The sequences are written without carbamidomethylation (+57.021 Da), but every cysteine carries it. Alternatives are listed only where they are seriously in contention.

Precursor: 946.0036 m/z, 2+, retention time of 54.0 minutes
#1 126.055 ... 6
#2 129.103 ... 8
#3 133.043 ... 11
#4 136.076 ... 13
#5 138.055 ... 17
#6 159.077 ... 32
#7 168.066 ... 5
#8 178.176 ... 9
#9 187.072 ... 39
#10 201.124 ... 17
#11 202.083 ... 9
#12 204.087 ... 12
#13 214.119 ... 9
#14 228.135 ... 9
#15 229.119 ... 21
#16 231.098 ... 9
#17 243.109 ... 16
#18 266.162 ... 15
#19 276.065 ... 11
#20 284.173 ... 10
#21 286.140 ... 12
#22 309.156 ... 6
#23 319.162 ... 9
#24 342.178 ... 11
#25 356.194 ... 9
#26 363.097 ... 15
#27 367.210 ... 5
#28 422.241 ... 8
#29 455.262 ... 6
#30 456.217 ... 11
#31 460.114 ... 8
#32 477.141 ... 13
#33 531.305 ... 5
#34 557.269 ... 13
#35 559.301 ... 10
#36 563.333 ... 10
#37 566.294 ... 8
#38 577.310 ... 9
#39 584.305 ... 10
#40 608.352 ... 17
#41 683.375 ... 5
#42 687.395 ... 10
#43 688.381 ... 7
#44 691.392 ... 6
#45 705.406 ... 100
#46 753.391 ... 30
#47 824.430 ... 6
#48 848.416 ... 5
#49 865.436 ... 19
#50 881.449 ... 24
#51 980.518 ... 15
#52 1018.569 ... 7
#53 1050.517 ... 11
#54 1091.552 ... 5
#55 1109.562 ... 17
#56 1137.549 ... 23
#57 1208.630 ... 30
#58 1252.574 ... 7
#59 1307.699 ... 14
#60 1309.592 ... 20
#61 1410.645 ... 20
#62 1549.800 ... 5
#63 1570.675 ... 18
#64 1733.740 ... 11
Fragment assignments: {"y3": 319.162, "y4": 456.217, "y5": 557.269, "y7": 753.391, "y8": 824.430, "y9": 881.449, "y10": 980.518, "y11": 1109.562, "y12": 1208.630, "y13": 1307.699, "y15": 1549.800, "b2": 229.119, "b5": 584.305, "b6": 683.375, "y11-H2O": 1091.552, "b5-H2O": 566.294, "a2": 201.124, "internal-VGA": 228.135, "internal-EVG": 286.140, "internal-NQV": 342.178, "internal-INQ": 356.194, "internal-THK": 367.210, "internal-VINQ": 455.262, "internal-PVTHK": 563.333}
Rank 1: EVINQVVEVGAPVTHKGD
Match probability: 99%
Theoretical neutral mass: 1889.9847 Da | Mass error: +4.2 ppm | Explained intensity: 34% | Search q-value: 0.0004 | Observed mass: 1889.993 Da | Residues the ladder does not order: E1-V2, N4-Q5, P12-V13, K16-D18

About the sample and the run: The digest was prepared with trypsin. Instrument used: Orbitrap Fusion Lumos. Fragmentation used: HCD.